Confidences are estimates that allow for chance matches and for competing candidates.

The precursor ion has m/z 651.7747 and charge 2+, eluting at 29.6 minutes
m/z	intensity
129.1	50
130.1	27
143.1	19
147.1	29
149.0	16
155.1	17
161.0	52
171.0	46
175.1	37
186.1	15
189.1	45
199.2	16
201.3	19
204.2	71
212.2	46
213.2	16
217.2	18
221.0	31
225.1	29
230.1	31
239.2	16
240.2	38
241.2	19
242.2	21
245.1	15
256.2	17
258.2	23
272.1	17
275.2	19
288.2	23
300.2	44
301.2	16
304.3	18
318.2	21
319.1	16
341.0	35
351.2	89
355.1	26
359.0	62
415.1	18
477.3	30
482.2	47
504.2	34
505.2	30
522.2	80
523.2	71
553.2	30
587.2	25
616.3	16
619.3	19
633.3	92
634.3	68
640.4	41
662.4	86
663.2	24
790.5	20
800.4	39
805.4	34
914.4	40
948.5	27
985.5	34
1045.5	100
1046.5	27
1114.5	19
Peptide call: TSEANC[+57.0215]SAMFGK
Conf.: very high
Bond coverage: 10 of 11 | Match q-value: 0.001 | Protein: Sister chromatid cohesion protein PDS5 homolog A (PDS5A, Q29RF7) | Position in protein: 527-538 | Measured neutral mass: 1301.535 Da | Residues whose order the peaks leave open: T1-S2
Peak assignments:
- y3, 351.2
- y2, 204.2
- a2, 161.0
- y1-H2O, 129.1
- y4, 482.2
- b2-H2O, 171.0
- b2, 189.1
- b3-H2O, 300.2
- y6, 640.4
- y8, 914.4
- y7, 800.4
- y9, 985.5
- y5, 553.2
- y1, 147.1
- b3, 318.2
- y10, 1114.5
- y2-H2O, 186.1

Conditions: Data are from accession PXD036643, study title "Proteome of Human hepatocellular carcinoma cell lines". Material from Homo sapiens was analysed. Experimental condition: run type: fraction series; strain: HCCLM3; material: cultured cells; health: hepatocellular carcinoma; medium: DMEM with 10% fetal bovine serum; extract: whole-cell lysate tryptic peptides, high-pH reversed-phase fractionated; fraction: 2. The protease here was trypsin. Instrument: Q Exactive HF; fragmentation: HCD. Fragment tolerance: 0.5 m/z.